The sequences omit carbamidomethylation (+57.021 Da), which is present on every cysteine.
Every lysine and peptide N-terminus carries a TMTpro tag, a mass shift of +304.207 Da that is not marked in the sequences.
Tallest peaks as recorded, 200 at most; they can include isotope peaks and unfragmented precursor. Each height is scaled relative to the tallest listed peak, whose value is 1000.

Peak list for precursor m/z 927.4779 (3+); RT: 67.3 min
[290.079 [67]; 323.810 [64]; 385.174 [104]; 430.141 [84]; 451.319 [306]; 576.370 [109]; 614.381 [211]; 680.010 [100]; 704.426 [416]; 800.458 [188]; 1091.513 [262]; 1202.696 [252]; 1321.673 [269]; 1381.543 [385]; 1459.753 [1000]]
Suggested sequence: GTLQCEASAVPSAEFQWYK
P(correct): 0.90
Calculated monoisotopic mass: 2779.4136 Da
Bond coverage: 6 of 18
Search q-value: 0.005
Protein match: Neurotrimin (NTM, Q9P121)
Precursor neutral mass: 2779.412 Da
Residues whose order the peaks leave open: G1-L3, C5-V10, P11-Q16
Peak assignments: 290.079 [int(CE)]; 385.174 [int(PSAE)]; 451.319 [y1]; 576.370 [b3]; 614.381 [y2]; 704.426 [b4]; 800.458 [y3]; 1321.673 [b10]; 1459.753 [y9]

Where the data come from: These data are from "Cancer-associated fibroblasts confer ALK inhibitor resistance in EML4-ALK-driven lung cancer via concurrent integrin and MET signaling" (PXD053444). The sample was prepared from Homo sapiens. The protease here was trypsin. Instrument: Q Exactive.